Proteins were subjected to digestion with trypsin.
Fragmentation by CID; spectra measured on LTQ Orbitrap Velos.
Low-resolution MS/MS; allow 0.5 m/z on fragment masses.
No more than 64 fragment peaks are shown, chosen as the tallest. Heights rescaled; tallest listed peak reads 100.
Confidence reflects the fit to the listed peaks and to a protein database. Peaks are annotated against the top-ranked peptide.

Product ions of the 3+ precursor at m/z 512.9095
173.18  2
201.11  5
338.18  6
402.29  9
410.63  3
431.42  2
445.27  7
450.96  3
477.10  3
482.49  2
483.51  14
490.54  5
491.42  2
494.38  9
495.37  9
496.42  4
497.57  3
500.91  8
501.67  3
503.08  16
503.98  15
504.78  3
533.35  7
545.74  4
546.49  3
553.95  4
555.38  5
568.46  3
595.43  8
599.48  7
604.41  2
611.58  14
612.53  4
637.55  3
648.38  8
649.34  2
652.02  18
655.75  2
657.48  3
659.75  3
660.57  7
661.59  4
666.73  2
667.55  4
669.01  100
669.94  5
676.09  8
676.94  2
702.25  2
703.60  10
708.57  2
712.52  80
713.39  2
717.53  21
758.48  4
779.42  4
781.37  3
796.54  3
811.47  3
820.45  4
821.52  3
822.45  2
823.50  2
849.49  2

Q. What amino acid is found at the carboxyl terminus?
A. Arginine, symbol R.

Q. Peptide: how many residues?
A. It has 13 residues.

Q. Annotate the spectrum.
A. a2 (173.18) | b2 (201.11) | y3 (402.29) | b9(2+) (503.08) | y4 (533.35) | y10(2+) (611.58) | y5 (648.38) | y5+i (649.34) | y11(2+) (669.01) | y12-H2O(2+) (703.60) | y12(2+) (712.52) | b7 (758.48) | y6 (779.42)

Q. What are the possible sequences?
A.
1. LSDDKAQMDMINR: 0.99

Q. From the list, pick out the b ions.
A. b2, b7 and b9.

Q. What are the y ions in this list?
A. y3, y4, y5, y6, y10, y11 and y12.